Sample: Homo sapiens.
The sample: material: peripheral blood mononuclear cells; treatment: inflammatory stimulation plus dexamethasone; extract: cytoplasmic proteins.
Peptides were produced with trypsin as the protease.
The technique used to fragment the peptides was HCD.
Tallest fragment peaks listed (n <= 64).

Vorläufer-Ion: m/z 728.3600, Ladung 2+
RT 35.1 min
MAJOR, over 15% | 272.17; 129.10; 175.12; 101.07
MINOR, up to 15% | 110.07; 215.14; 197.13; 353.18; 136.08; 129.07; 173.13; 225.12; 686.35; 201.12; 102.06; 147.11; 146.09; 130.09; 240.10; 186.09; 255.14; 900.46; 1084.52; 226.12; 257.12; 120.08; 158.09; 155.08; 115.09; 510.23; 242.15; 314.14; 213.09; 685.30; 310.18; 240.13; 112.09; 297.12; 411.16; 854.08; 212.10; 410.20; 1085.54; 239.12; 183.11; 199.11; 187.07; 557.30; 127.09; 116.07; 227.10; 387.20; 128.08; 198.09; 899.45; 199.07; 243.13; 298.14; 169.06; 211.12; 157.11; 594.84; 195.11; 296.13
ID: ELQGQNVEAVDPR with an M+1 precursor
How sure: 50%
Alternative assignments: ELQGQ(+0.98)NVEAVDPR (35%); something unlisted (15%)
Protein: Ankyrin repeat domain-containing protein 13A (ANKRD13A, Q8IZ07) | Location: 28-40
Explained peaks, assuming the first: 101.07 Imm-Q, 102.06 a1, 112.09 Imm-R-NH3, 157.11 y1-H2O, 158.09 y1-NH3, 175.12 y1, 186.09 internal QG, 213.09 internal DP, 215.14 a2, 225.12 b2-H2O, 242.15 internal LQ, 243.13 b2, 255.14 y2-NH3, 272.17 y2, 353.18 b3-H2O, 387.20 y3, 410.20 b4-H2O, 557.30 y5, 686.35 y6, 899.45 y8, 900.46 y8 isotope, 1084.52 y10